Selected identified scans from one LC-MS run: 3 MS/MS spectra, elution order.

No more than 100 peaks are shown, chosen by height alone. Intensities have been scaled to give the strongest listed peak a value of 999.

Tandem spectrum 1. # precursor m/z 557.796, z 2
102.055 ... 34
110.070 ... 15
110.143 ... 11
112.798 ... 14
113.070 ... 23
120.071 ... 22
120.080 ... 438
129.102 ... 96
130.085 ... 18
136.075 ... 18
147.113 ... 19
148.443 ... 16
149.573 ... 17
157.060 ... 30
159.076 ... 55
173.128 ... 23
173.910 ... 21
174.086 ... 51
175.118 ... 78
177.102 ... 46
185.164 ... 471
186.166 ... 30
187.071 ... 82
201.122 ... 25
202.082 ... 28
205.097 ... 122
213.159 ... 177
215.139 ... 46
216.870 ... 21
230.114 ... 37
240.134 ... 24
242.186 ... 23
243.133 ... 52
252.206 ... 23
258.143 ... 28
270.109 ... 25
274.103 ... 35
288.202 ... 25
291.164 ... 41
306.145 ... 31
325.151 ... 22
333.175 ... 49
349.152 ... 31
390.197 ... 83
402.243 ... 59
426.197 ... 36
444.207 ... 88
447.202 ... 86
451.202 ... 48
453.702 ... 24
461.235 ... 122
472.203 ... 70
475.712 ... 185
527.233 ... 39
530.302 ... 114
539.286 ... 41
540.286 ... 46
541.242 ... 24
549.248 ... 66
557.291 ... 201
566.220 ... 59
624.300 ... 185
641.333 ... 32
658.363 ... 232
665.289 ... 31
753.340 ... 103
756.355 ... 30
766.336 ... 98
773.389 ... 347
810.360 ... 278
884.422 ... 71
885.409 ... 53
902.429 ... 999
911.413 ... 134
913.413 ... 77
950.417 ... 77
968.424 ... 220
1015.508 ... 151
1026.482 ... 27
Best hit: VLEDQQNIR (confidence 99%)
Matched intensity: 47%
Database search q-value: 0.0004
What each peak is: Imm-E = 102.055, y1 = 175.118, a2 = 185.164, a2 isotope = 186.166, b2 = 213.159, int(LE-CO) = 215.139, int(LE) = 243.133, y2 = 288.202, y3 = 402.243, y4 = 530.302, y5-NH3 = 641.333, y5 = 658.363, y6-NH3 = 756.355, y6 = 773.389, b7-NH3 = 810.360, y7-H2O = 884.422, y7-NH3 = 885.409, y7 = 902.429, y8 = 1015.508

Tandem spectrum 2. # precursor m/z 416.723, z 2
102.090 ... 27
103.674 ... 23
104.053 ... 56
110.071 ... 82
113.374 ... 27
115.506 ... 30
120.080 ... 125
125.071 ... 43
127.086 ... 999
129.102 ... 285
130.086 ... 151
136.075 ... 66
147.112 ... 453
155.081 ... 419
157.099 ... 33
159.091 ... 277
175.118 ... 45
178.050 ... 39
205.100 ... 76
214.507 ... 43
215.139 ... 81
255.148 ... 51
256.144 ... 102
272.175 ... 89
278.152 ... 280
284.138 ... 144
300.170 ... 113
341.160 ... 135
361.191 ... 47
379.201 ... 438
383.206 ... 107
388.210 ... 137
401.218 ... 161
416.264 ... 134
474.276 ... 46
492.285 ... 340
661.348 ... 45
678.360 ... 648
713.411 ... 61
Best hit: GPWLTMK (confidence 99%)
Matched intensity: 85%
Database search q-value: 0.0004
What each peak is: Imm-M = 104.053, a2 = 127.086, y1-H2O = 129.102, y1-NH3 = 130.086, y1 = 147.112, b2 = 155.081, Imm-W = 159.091, int(LT) = 215.139, int(PW-CO) = 256.144, int(WL-CO) = 272.175, y2 = 278.152, int(PW) = 284.138, int(WL) = 300.170, b3 = 341.160, y3-H2O = 361.191, y3 = 379.201, int(WLT-H2O) = 383.206, y6 2+ = 388.210, int(WLT) = 401.218, y4-H2O = 474.276, y4 = 492.285, y5 = 678.360

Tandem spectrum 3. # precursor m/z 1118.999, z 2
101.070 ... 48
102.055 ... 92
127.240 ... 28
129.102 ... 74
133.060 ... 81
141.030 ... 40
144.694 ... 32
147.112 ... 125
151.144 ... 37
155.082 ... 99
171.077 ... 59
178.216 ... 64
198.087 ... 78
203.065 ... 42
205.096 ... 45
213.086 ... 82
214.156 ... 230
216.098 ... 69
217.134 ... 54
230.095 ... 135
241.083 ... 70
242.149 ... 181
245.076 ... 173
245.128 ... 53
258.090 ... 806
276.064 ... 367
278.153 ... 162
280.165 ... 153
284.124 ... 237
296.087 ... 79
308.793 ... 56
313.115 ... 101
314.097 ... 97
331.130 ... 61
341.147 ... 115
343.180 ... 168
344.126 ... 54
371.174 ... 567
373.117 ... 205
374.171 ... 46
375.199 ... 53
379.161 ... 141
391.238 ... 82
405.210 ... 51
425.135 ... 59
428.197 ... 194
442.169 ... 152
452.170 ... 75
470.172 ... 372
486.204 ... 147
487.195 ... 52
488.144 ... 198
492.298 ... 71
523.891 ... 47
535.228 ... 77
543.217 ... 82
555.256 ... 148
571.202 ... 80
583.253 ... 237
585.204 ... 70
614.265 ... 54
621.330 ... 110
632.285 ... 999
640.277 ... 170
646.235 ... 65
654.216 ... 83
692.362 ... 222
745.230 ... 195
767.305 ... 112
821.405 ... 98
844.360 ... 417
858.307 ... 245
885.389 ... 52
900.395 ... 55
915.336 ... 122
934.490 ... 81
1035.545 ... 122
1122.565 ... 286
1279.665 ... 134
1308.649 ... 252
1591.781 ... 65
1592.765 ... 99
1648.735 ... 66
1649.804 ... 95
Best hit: QSDEEGPGEWSTLEAETLMK (confidence 99%)
Matched intensity: 20%
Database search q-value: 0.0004
What each peak is: a1 = 101.070, Imm-E = 102.055, y1-H2O = 129.102, y1 = 147.112, b2-H2O = 198.087, b2 = 216.098, y2 = 278.153, b3-H2O = 313.115, b3-NH3 = 314.097, b3 = 331.130, y3 = 391.238, b5-H2O = 571.202, y5 = 621.330, b6 = 646.235, y6 = 692.362, y7 = 821.405, y8 = 934.490, y9 = 1035.545, y10 = 1122.565, y11 = 1308.649, y14 = 1591.781

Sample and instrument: Proteins were subjected to digestion with trypsin. Note that the instrument was Orbitrap Fusion Lumos.